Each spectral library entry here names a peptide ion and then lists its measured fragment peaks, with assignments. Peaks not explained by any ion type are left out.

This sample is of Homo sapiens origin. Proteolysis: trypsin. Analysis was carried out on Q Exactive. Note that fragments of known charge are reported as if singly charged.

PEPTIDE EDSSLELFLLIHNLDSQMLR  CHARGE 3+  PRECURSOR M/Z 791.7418
175.117 : 9 = y1
201.122 : 7 = int. SL
215.138 : 8 = int. LE-CO
227.064 : 13 = b2-H2O
243.133 : 18 = int. LE
245.075 : 9 = b2
261.158 : 11 = int. LF
374.242 : 12 = int. LFL
401.128 : 13 = b4-H2O
634.327 : 16 = y5
749.356 : 8 = y6
862.440 : 11 = y7
976.477 : 31 = y8
1021.549 : 9 = y17++
1065.060 : 6 = y18++
1113.540 : 100 = y9
1226.627 : 47 = y10
1339.705 : 34 = y11
1452.790 : 18 = y12
1599.860 : 45 = y13
1712.943 : 55 = y14
1823.977 : 18 = y15-H2O
1841.980 : 68 = y15
Confidence in the match: 99%